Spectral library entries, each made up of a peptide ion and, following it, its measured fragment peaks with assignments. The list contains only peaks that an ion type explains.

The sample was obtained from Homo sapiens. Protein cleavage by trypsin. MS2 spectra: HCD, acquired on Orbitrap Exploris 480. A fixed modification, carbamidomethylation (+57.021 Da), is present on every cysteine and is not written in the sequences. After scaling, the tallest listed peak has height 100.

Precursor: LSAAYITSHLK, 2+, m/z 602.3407
129.103	41	y(1)-H2O
130.087	16	y(1)-NH3
136.076	52	imm Y
147.114	23	y(1)
173.129	44	a(2)
183.113	67	b(2)-H2O
201.124	48	b(2)
230.115	34	internal SAA
254.151	98	b(3)-H2O
260.199	25	y(2)
272.162	40	b(3)
315.203	13	a(4)
326.147	13	internal TSH
343.200	35	b(4)
393.180	18	internal SAAY
397.259	28	y(3)
431.246	20	y(7)++
439.230	19	internal ITSH
484.289	39	y(4)
585.336	99	y(5)
698.422	93	y(6)
861.487	100	y(7)
932.518	63	y(8)
1003.573	53	y(9)
1090.595	36	y(10)
Conf.: 99%